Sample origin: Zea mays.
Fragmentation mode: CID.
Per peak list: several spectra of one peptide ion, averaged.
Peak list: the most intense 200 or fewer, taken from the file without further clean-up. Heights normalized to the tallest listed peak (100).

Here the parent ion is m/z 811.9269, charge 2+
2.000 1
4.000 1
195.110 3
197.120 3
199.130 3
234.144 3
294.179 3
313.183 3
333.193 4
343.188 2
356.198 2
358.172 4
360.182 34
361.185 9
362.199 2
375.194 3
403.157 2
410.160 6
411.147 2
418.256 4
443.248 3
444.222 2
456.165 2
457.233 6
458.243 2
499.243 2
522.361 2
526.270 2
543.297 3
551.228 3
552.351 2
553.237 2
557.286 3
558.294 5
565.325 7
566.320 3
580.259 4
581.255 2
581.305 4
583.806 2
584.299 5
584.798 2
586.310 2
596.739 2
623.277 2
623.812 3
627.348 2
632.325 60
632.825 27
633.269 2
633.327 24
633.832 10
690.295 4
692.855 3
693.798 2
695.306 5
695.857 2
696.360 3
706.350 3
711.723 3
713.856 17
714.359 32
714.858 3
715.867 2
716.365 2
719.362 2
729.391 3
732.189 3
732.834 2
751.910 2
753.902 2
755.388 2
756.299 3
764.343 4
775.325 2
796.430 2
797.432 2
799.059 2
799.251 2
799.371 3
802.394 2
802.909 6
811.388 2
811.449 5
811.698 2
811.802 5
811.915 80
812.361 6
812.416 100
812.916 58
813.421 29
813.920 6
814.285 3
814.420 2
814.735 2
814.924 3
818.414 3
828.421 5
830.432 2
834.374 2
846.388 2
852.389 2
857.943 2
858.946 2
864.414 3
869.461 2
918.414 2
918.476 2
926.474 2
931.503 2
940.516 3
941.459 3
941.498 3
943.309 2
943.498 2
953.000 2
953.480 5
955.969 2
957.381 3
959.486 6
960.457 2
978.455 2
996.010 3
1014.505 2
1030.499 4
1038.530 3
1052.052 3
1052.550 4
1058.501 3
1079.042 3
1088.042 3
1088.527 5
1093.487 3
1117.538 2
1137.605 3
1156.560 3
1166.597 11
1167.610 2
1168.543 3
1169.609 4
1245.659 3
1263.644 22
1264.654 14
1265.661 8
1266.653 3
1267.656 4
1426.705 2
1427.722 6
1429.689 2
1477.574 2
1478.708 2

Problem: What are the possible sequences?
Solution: PVYPPELFDFIASK (99%)

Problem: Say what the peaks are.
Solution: 195.110 -> int PP, 197.120 -> b2, 234.144 -> y2, 358.172 -> int YPP, 360.182 -> b3, 361.185 -> b3 isotope, 410.160 -> int FDF, 418.256 -> y4, 457.233 -> b4, 458.243 -> b4 isotope, 526.270 -> y9-H2O(2+), 565.325 -> y5, 566.320 -> y5 isotope, 583.806 -> y10(2+), 584.299 -> int PPELF, 623.812 -> y11-NH3(2+), 632.325 -> y11(2+), 632.825 -> y11(2+) isotope, 633.327 -> y11(2+) 2nd isotope, 633.832 -> y11(2+) 3rd isotope, 713.856 -> y12(2+), 796.430 -> b7, 797.432 -> b7 isotope, 802.909 -> parent-H2O(2+), 811.915 -> parent(2+), 812.416 -> parent(2+) isotope, 812.916 -> parent(2+) 2nd isotope, 813.421 -> parent(2+) 3rd isotope, 940.516 -> y8, 943.498 -> b8, 1030.499 -> a9, 1052.550 -> y9-NH3, 1058.501 -> b9, 1166.597 -> y10, 1167.610 -> y10 isotope, 1245.659 -> y11-H2O, 1263.644 -> y11, 1264.654 -> y11 isotope, 1265.661 -> y11 2nd isotope, 1266.653 -> y11 3rd isotope, 1426.705 -> y12

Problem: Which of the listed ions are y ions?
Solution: y2, y4, y5, y8, y10, y11 and y12.

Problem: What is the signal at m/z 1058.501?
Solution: m/z 1058.501, ion b9, the first 9 residues (PVYPPELFD), charge 1+.

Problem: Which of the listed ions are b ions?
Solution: b2, b3, b4, b7, b8 and b9.